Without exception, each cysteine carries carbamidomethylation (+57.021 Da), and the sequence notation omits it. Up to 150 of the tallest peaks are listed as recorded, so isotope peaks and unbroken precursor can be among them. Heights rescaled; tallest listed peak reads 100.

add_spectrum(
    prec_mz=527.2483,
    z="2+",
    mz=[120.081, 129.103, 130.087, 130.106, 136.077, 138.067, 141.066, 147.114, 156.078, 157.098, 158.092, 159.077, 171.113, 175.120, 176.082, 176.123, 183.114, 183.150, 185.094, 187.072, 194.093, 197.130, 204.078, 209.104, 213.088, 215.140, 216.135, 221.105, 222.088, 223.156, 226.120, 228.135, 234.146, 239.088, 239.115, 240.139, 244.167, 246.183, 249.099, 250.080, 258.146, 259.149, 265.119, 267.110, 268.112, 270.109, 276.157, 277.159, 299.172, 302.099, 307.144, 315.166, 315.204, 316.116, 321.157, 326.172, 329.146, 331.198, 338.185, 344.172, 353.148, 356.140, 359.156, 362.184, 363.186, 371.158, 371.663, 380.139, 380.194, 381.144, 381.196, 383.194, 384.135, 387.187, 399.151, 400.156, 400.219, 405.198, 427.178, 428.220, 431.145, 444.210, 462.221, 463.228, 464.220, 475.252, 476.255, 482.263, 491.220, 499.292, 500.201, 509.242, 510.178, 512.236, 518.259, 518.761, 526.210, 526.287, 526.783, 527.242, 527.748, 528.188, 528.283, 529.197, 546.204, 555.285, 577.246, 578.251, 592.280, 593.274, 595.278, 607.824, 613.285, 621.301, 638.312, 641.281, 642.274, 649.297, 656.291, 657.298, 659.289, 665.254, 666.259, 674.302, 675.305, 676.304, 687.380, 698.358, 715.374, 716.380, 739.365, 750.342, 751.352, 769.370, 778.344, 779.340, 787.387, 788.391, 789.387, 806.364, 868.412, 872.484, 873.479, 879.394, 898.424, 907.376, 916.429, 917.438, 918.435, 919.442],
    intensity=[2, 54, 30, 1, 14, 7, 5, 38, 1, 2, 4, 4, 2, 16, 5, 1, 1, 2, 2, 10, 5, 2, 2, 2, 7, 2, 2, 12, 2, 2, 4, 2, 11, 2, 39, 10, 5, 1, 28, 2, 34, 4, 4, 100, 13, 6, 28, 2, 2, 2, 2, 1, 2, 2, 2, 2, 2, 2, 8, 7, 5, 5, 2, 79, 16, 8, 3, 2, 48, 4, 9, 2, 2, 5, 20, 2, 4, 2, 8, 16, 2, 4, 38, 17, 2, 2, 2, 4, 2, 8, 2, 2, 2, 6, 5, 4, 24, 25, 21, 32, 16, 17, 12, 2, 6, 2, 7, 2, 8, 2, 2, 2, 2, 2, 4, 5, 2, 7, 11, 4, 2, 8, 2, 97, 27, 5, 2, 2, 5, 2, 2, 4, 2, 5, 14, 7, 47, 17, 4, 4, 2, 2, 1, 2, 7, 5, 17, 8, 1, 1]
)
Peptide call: HEIPDGEEK
Assignment confidence: 99%
Error: +4.4 ppm; Measured neutral mass: 1052.482 Da; Stretches of unproven order: none
Peak assignments: y1-H2O 129.10, y1-NH3 130.09, y1-H2O 13C 130.11, y1 147.11, internal GE-CO 159.08, internal PD-CO 185.09, internal GE 187.07, internal PD 213.09, a2 239.12, b2-H2O 249.10, y2-H2O 258.15, y2-H2O 13C 259.15, b2 267.11, b2 13C 268.11, internal PDG 270.11, y2 276.16, y2 13C 277.16, internal DGE 302.10, internal GEE 316.12, internal IPD 326.17, b3-H2O 362.18, b3-H2O 13C 363.19, b3 380.19, b3 13C 381.20, internal IPDG 383.19, y3-H2O 387.19, internal PDGE 399.15, internal PDGE 13C 400.16, y3 405.20, internal DGEE 431.15, y4-H2O 444.21, y4 462.22, y4 13C 463.23, y5 577.25, y5 13C 578.25, b5 592.28, a6 621.30, b6 649.30, y6-H2O 656.29, y6-H2O 13C 657.30, y6 674.30, y6 13C 675.31, y6 13C2 676.30, a7 750.34, a7 13C 751.35, y7-H2O 769.37, b7 778.34, y7 787.39, y7 13C 788.39, a8 879.39, y8-H2O 898.42, b8 907.38, y8 916.43, y8 13C 917.44, y8 13C2 918.44, y8 13C3 919.44

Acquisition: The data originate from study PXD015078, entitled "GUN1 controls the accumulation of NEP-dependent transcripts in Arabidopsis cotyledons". Sample species: Arabidopsis thaliana. Sample conditions: strain: Col-0; genotype: wild type; material: seedlings (cotyledons); treatment: none (no lincomycin); time: 6 days after sowing; extract: soluble protein fraction. Protease used: trypsin. Source instrument: Q Exactive.